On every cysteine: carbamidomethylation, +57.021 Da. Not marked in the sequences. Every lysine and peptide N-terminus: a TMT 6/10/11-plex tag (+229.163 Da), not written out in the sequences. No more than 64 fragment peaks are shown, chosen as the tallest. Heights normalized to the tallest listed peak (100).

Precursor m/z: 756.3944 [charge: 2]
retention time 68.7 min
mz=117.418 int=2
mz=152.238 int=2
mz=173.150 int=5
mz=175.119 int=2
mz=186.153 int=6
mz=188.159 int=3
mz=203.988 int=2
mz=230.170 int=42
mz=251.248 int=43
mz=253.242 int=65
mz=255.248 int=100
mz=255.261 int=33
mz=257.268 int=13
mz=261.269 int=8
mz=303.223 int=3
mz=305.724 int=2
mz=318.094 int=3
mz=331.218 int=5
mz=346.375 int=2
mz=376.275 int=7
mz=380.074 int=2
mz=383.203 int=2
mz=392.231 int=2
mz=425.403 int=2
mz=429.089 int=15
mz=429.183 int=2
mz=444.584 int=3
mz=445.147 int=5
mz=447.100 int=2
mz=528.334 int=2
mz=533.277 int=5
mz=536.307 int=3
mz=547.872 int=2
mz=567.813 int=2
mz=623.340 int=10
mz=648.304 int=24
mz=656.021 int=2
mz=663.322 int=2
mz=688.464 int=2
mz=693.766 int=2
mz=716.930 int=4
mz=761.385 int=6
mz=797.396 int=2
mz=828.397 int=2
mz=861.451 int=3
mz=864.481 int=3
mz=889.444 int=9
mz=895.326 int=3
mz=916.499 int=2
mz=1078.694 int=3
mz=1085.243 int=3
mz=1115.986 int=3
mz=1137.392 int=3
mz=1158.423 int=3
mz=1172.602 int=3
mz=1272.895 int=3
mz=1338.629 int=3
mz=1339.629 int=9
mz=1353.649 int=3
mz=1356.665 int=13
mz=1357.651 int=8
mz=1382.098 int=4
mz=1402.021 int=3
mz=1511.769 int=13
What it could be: {"TSDDLQSCK": 0.90}
Modified residues: only the fixed ones; Error: +2.6 ppm; Bond coverage: 7 of 8; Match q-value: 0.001; Taxon: Cyprinodon variegatus; Measured neutral mass: 1510.774 Da; Order not fixed by the main ion series: S2-D3
Annotation:
230.17 → whole tag
303.22 → a1
331.22 → b1
376.28 → y1
533.28 → b3
536.31 → y2
623.34 → y3
648.30 → b4
761.39 → b5
861.45 → a6
864.48 → y5
889.44 → b6
1511.77 → parent

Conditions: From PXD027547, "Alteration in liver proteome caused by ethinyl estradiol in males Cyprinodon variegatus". Sample from Cyprinodon variegatus. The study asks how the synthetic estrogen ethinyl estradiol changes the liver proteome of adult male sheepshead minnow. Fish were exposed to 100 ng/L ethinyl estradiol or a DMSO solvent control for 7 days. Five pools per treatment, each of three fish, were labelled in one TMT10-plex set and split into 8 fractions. Experimental condition: run type: fraction series; material: liver; sex: male; TMT mix: 5 ethinyl estradiol 100 ng/L pools and 5 solvent control (DMSO) pools; time: 7 days exposure. Proteins were cut into peptides with trypsin. Acquired on LTQ Orbitrap Elite.